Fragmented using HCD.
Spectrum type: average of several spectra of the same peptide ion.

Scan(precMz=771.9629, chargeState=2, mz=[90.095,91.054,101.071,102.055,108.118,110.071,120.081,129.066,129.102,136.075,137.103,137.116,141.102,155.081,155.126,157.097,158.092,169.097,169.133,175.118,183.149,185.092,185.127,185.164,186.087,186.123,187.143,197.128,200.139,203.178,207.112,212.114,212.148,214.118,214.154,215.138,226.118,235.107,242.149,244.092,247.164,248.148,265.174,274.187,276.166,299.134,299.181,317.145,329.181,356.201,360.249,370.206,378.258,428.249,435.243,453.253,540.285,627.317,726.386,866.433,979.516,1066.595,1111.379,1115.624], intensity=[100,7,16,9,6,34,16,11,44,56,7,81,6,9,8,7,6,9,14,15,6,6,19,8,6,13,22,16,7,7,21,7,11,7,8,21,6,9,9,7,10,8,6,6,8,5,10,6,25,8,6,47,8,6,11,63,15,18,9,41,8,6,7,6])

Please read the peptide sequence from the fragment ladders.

The neutral mass is 1541.911 Da for the 2+ precursor at m/z 771.9629.

y series, read from the C-terminus, beginning at water plus a proton (19.018):
y1 155.126: +136.108 = K(+8.01)
y2 212.148: +57.022 = G
y3 299.181: +87.033 = S
y4 356.201: +57.020 = G
y5 453.253: +97.052 = P
y6 540.285: +87.032 = S
y7 627.317: +87.032 = S
y8 726.386: +99.069 = V
y 1066.595: +340.209 = a gap, not read here
MH+ - last y ion: 476.32 = a gap, not read here

Series: b; read from: N-terminus; start: a proton (1.007):
b 265.174: +264.167 = a gap, not read here
b 378.258: +113.084 = L/I

Given the precursor mass, the b ion at 378.258 and the y ion at 1066.595 break bonds that are 99.07 apart: V

Putting the steps together: (264.167 Da)LV(340.209 Da)VSSPGSGK(+8.01). This is not a full sequence. L = Leu or Ile.

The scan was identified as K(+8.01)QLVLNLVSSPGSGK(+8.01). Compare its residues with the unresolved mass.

264.167 = K(+8.01)Q (calculated 264.168)
340.209 = LNL (calculated 340.211)
Whole peptide: calculated 1541.911 Da, measured 1541.911.

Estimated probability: 99%
Annotated peaks:
101.071 → Q immonium
137.116 → y1-H2O
155.126 → y1
212.148 → y2
247.164 → b2-H2O
248.148 → b2-NH3
265.174 → b2
299.181 → y3
356.201 → y4
360.249 → b3-H2O
378.258 → b3
435.243 → y5-H2O
453.253 → y5
540.285 → y6
627.317 → y7
726.386 → y8
1066.595 → y11